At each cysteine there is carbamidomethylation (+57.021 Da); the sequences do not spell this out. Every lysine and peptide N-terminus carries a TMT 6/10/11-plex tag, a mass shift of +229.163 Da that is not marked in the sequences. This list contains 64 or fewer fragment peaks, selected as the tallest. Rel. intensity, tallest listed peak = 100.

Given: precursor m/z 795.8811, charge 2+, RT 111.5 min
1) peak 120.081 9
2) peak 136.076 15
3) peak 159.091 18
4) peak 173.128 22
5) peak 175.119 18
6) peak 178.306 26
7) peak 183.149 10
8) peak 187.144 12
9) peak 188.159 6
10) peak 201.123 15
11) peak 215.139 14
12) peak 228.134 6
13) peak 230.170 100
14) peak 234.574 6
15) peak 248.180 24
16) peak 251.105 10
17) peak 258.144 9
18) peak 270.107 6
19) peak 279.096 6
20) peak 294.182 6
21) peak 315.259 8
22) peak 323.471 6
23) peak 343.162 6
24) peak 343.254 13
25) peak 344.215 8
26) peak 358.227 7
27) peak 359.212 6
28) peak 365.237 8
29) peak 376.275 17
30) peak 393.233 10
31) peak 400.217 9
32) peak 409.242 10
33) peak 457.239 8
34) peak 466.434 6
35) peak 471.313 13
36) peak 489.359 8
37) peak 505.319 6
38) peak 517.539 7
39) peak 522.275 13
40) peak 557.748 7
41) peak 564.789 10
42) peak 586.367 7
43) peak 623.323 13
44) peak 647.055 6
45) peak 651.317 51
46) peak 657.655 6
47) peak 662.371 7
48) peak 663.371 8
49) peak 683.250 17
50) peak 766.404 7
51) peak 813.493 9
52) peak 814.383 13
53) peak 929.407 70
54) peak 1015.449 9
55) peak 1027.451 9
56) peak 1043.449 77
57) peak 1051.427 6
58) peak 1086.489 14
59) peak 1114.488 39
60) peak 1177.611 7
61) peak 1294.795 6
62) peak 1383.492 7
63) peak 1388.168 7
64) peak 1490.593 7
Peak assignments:
mz,ion
230.17,cleaved tag
1043.45,b6
929.41,b5
651.32,b3
1114.49,b7
136.08,immonium Y
1086.49,a7
522.28,b2
623.32,a3
814.38,b4
393.23,b1
251.11,y2
1015.45,a6
365.24,a1
Assignment: YEEYDNAIITM (almost certain)
Mods: only the fixed ones
Elemental formula: C68[13C]4H108N13[15N]O24S
Error: -0.6 ppm
Explained intensity: 48%
Bond coverage: 8 of 10
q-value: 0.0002

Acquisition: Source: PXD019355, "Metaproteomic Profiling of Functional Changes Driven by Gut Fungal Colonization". Taxonomy: Mus musculus. Recorded for this sample: material: jejunal tissue. Protease for the digest: trypsin. MS/MS on Orbitrap Fusion Lumos, fragmentation by HCD.